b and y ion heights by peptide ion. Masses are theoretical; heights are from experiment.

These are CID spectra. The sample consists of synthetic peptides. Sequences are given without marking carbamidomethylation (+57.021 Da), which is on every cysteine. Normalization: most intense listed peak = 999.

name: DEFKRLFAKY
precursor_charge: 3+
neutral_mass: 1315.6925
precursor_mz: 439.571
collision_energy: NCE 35
mz_array: [182.081, 245.077, 310.176, 338.674, 381.213, 392.145, 395.216, 399.237, 463.285, 468.751, 504.269, 520.240, 528.282, 536.819, 568.317, 601.340, 641.366, 936.494, 1007.531]
intensity_array: [170, 170, 20, 30, 70, 10, 999, 120, 190, 10, 40, 60, 180, 829, 579, 50, 30, 10, 20]
assignment: ["y1", "b2", "y2", "b5^2", "y3", "b3", "b6^2", "y6^2", "y7^2", "b7^2", "b8^2", "b4", "y4", "y8^2", "b9^2", "y9^2", "y5", "b7", "b8"]

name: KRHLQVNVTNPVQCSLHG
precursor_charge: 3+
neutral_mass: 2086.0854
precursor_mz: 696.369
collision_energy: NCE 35
mz_array: [213.098, 268.177, 285.203, 287.126, 326.182, 332.206, 351.155, 381.740, 413.214, 422.262, 438.762, 449.216, 488.296, 506.237, 535.346, 538.820, 556.761, 573.245, 595.841, 606.296, 644.368, 663.405, 701.304, 712.851, 757.931, 762.473, 776.880, 800.372, 833.422, 837.946, 876.516, 881.462, 897.425, 901.952, 938.005, 975.585, 980.003, 1011.468, 1076.632, 1112.515, 1190.675, 1211.584, 1325.627]
intensity_array: [51, 26, 38, 26, 38, 26, 26, 77, 64, 26, 115, 423, 307, 102, 77, 218, 90, 243, 692, 166, 359, 269, 64, 333, 154, 115, 64, 128, 26, 115, 102, 64, 999, 90, 359, 115, 128, 320, 51, 230, 90, 38, 38]
assignment: ["y2", "b4^2", "b2", "y5^2", "y3", "b5^2", "y6^2", "b6^2", "y4", "b3", "b7^2", "y8^2", "b8^2", "y9^2", "b4", "b9^2", "y10^2", "y5", "b10^2", "y11^2", "b11^2", "b5", "y6", "y13^2", "b13^2", "b6", "y14^2", "y7", "y15^2", "b14^2", "b7", "b15^2", "y8", "y16^2", "b16^2", "b8", "y17^2", "y9", "b9", "y10", "b10", "y11", "y12"]

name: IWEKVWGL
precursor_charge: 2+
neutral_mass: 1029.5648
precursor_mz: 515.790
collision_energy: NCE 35
mz_array: [189.123, 300.171, 375.203, 421.732, 429.213, 450.242, 459.248, 474.271, 557.308, 602.366, 656.377, 731.409, 842.456, 899.477, 917.488]
intensity_array: [60, 380, 80, 20, 50, 80, 90, 20, 20, 130, 80, 999, 110, 50, 140]
assignment: ["y2", "b2", "y3", "b6^2", "b3", "b7^2", "y7^2", "y4", "b4", "y5", "b5", "y6", "b6", "b7", "y7"]

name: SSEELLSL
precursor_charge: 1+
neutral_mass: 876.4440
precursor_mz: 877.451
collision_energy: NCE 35
mz_array: [433.157, 445.302, 546.241, 574.345, 659.325, 703.387, 746.357]
intensity_array: [30, 20, 270, 20, 999, 20, 599]
assignment: ["b4", "y4", "b5", "y5", "b6", "y6", "b7"]

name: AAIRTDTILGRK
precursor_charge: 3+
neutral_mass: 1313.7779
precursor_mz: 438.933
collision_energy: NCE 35
mz_array: [143.081, 237.163, 293.705, 314.674, 344.229, 360.235, 365.198, 401.743, 412.267, 421.740, 473.319, 478.282, 513.314, 530.317, 584.844, 586.404, 622.378, 628.341, 687.451, 729.389, 842.473]
intensity_array: [20, 180, 70, 10, 300, 509, 100, 30, 70, 60, 999, 20, 20, 60, 110, 370, 70, 220, 20, 400, 210]
assignment: ["b2", "y4^2", "y5^2", "b6^2", "y6^2", "y3", "b7^2", "y7^2", "b4", "b8^2", "y4", "b9^2", "b5", "y9^2", "b11^2", "y5", "y11^2", "b6", "y6", "b7", "b8"]

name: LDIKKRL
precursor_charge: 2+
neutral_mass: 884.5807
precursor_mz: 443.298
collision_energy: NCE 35
mz_array: [229.118, 272.700, 288.203, 329.242, 342.202, 377.750, 386.756, 416.298, 544.393, 657.477, 772.504]
intensity_array: [50, 90, 40, 999, 20, 150, 519, 230, 150, 90, 20]
assignment: ["b2", "y4^2", "y2", "y5^2", "b3", "b6^2", "y6^2", "y3", "y4", "y5", "y6"]

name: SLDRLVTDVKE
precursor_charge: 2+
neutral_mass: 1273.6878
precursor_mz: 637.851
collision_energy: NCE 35
mz_array: [276.155, 316.150, 375.224, 450.743, 472.251, 480.280, 490.251, 500.277, 537.793, 564.325, 585.336, 591.298, 594.335, 684.404, 690.367, 785.452, 803.451, 900.479, 999.547, 1127.642]
intensity_array: [110, 10, 310, 30, 30, 40, 40, 20, 20, 110, 90, 60, 50, 210, 20, 70, 30, 999, 829, 70]
assignment: ["y2", "b3", "y3", "b8^2", "b4", "y8^2", "y4", "b9^2", "y9^2", "b10^2", "b5", "y5", "y10^2", "b6", "y6", "b7", "y7", "b8", "b9", "b10"]

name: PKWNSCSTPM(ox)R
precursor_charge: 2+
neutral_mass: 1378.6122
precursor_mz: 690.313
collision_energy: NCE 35
mz_array: [226.155, 412.234, 419.207, 520.255, 526.277, 577.740, 607.287, 613.309, 641.787, 767.317, 773.340, 854.349, 860.372, 961.420, 968.392, 1154.472, 1205.508]
intensity_array: [210, 210, 368, 105, 105, 105, 210, 158, 579, 158, 105, 315, 53, 368, 421, 999, 53]
assignment: ["b2", "b3", "y3", "y4", "b4", "y9^2", "y5", "b5", "y10^2", "y6", "b6", "y7", "b7", "b8", "y8", "y9", "b10"]

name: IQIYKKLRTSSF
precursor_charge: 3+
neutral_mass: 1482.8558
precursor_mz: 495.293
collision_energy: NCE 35
mz_array: [166.086, 242.150, 355.234, 419.743, 441.198, 483.790, 565.322, 597.299, 616.380, 621.864, 659.896, 685.893, 710.383]
intensity_array: [38, 96, 19, 77, 135, 250, 96, 19, 19, 999, 230, 307, 38]
assignment: ["y1", "b2", "b3", "y7^2", "y4", "y8^2", "y9^2", "y5", "b10^2", "y10^2", "b11^2", "y11^2", "y6"]

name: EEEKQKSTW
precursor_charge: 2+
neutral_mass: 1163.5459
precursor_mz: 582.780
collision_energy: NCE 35
mz_array: [205.097, 306.145, 389.216, 453.738, 480.735, 518.259, 521.272, 649.330, 772.384, 777.425, 906.468, 960.463]
intensity_array: [375, 375, 250, 999, 250, 125, 375, 375, 250, 250, 250, 250]
assignment: ["y1", "y2", "y6^2", "y7^2", "b8^2", "y8^2", "y4", "y5", "b6", "y6", "y7", "b8"]

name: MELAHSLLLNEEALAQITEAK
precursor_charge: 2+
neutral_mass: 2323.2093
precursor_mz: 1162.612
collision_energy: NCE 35
mz_array: [347.193, 374.174, 445.212, 448.240, 537.295, 561.324, 582.270, 626.324, 658.838, 669.302, 689.383, 690.845, 726.364, 760.420, 782.387, 818.424, 828.464, 873.504, 882.453, 895.471, 938.995, 940.510, 944.541, 976.028, 989.519, 1008.555, 1032.570, 1054.041, 1073.584, 1089.559, 1097.092, 1122.598, 1202.626, 1251.640, 1316.669, 1380.683, 1429.753, 1451.720, 1542.837, 1564.804, 1635.841, 1655.921, 1742.953, 1763.900, 1876.984, 1880.012, 1978.031]
intensity_array: [10, 20, 20, 140, 30, 140, 190, 20, 20, 180, 200, 20, 20, 420, 270, 30, 20, 270, 20, 659, 40, 430, 380, 120, 50, 629, 240, 80, 330, 220, 70, 360, 340, 250, 999, 250, 889, 310, 739, 420, 380, 310, 559, 190, 260, 110, 60]
assignment: ["y3", "b3", "b4", "y4", "y10^2", "y5", "b5", "b11^2", "y12^2", "b6", "y6", "b12^2", "b13^2", "y7", "b7", "b15^2", "y15^2", "y8", "b16^2", "b8", "b17^2", "y17^2", "y9", "y18^2", "b18^2", "b9", "y19^2", "b19^2", "y10", "b20^2", "y20^2", "b10", "y11", "b11", "y12", "b12", "y13", "b13", "y14", "b14", "b15", "y15", "y16", "b16", "b17", "y17", "b18"]